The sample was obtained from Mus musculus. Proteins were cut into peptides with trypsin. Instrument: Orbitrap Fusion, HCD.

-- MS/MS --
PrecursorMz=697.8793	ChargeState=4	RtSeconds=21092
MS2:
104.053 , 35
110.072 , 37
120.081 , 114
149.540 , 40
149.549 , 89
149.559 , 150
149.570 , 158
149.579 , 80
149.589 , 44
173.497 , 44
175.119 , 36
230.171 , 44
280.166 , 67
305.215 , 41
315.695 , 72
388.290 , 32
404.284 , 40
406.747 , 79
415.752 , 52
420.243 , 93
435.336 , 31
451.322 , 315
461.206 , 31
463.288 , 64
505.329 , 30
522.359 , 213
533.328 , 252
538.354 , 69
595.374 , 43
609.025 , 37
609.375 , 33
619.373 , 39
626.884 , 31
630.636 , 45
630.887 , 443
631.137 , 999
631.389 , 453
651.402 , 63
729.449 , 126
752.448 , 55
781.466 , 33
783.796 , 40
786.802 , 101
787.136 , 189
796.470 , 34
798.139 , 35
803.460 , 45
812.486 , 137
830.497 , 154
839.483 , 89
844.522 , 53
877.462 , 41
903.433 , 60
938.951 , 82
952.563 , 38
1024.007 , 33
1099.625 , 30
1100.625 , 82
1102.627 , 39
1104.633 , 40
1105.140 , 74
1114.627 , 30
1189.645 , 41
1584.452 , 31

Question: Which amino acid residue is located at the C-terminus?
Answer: It is lysine (K).

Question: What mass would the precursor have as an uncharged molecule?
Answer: Applying (m/z − 1.00728) × 4 yields 2787.488 Da.

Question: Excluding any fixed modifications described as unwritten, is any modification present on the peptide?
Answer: Yes, the peptide bears a TMTpro tag on the N-terminus and a TMTpro tag on K20.

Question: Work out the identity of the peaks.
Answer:
* 104.053 = imm(M)
* 120.081 = imm(F)
* 305.215 = intact tag
* 420.243 = b1
* 451.322 = y1
* 461.206 = internal TIMD
* 505.329 = a2
* 522.359 = y2
* 533.328 = b2
* 651.402 = y3
* 729.449 = b4
* 752.448 = y4
* 812.486 = b5-H2O
* 830.497 = b5
* 839.483 = y5
* 952.563 = y6
* 1189.645 = b8

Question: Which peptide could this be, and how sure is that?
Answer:
- [+304.2071]-DIPVTIMDVFDQSALSTEAK[+304.2071]	0.99

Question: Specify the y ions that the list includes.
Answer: y1, y2, y3, y4, y5 and y6.

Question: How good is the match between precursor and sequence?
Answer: The calculated m/z equals 697.8788; accordingly, the error equals +0.7 ppm.

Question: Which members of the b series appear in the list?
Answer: b1, b2, b4, b5 and b8.

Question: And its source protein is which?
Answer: Maspardin (Spg21, Q9CQC8), residues 216 to 235.